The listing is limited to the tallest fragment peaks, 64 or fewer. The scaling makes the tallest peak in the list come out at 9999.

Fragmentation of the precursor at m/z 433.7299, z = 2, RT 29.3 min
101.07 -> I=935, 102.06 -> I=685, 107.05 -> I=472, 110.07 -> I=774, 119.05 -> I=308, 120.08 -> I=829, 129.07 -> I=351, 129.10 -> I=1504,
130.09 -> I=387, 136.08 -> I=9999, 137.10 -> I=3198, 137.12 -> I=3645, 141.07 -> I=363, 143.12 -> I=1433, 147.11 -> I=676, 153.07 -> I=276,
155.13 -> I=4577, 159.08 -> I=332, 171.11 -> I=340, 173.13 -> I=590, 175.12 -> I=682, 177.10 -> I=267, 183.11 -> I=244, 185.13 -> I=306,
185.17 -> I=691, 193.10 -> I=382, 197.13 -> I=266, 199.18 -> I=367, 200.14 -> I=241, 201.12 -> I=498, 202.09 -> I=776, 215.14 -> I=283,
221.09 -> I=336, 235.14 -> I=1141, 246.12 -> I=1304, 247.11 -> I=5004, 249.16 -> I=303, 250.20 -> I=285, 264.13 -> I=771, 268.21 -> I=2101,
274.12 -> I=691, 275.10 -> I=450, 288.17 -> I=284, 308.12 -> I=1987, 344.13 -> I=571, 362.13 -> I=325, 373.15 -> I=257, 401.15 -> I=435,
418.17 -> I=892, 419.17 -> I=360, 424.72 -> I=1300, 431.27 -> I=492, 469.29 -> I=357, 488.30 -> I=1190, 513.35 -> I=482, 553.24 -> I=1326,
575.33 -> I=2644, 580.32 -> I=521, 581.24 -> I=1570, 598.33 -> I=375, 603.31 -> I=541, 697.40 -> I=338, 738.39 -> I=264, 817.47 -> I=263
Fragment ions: y1 +K[+8.0142] (155.13), y2 +L (268.21), y3 +Y (431.27), y4 +G (488.30), y5 +S (575.33), y5^2 (288.17), y6 +Y (738.39), y1-18 (137.12), y2-18 (250.20), b2-18 (274.12), b2-17 (275.10), b3-17 (362.13), b4-18 (418.17), b5-18 (581.24), a1 (101.07), a2 (264.13), precursor-18^2 (424.72), internal GY-28 (193.10), internal GY (221.09), internal YSG (308.12), Y immonium (136.08)
Peptide call: QYSGYLK[+8.0142]
Estimated probability: 99%
Alternatives: none found
Modifications: a heavy SILAC label on K7
Formula: C34[13C]6H59N7[15N]2O12
Calculated mass: 865.4425 Da
Precursor mass error: +3.1 ppm
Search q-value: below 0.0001
Protein match: Lysosomal protective protein (CTSA, P10619)

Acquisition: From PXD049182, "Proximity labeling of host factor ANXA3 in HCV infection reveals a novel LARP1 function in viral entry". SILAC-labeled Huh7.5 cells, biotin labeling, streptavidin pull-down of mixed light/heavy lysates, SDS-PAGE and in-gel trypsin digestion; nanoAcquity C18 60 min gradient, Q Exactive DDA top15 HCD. Recorded for this sample: organism: Homo sapiens; hepatitis C virus; strain: Huh7.5; material: cell lysate streptavidin pull-down; extract: biotinylated proteins, streptavidin enrichment, in-gel trypsin digest. Digest: trypsin. For these measurements the instrument was Q Exactive and fragmentation was done by HCD.